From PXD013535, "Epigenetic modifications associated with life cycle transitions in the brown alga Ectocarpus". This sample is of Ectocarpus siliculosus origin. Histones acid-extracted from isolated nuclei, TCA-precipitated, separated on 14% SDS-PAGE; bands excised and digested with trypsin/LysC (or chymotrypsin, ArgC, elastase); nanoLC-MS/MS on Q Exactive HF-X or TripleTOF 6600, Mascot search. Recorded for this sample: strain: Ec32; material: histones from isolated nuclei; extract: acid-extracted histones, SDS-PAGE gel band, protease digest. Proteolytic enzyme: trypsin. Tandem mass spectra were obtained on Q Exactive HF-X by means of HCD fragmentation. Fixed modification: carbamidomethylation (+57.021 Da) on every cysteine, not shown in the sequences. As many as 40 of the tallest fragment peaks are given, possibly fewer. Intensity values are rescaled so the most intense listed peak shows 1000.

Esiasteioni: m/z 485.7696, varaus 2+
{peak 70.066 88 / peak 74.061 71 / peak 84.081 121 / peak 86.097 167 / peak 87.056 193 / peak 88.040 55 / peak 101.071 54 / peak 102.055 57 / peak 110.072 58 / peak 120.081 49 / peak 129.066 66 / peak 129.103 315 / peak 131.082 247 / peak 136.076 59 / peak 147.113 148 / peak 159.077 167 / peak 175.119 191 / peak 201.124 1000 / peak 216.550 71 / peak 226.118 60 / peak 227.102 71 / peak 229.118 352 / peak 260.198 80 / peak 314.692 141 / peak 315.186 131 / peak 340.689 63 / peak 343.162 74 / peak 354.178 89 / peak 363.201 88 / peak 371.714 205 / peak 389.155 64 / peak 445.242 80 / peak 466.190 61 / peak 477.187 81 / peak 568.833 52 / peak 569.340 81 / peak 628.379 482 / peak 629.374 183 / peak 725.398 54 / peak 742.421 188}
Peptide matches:
1) DLNPQQKK (0.80)
2) something else (0.20)
Assigned peaks:
70.07 → imm P
84.08 → imm K-NH3
86.10 → imm L/I
87.06 → imm N
88.04 → a1
101.07 → imm Q
129.10 → y1-H2O
147.11 → y1
201.12 → a2
226.12 → int PQ
229.12 → b2
314.69 → y5^2+
343.16 → b3
354.18 → int PQQ
363.20 → y6-NH3^2+
371.71 → y6^2+
628.38 → y5
725.40 → y6-NH3
742.42 → y6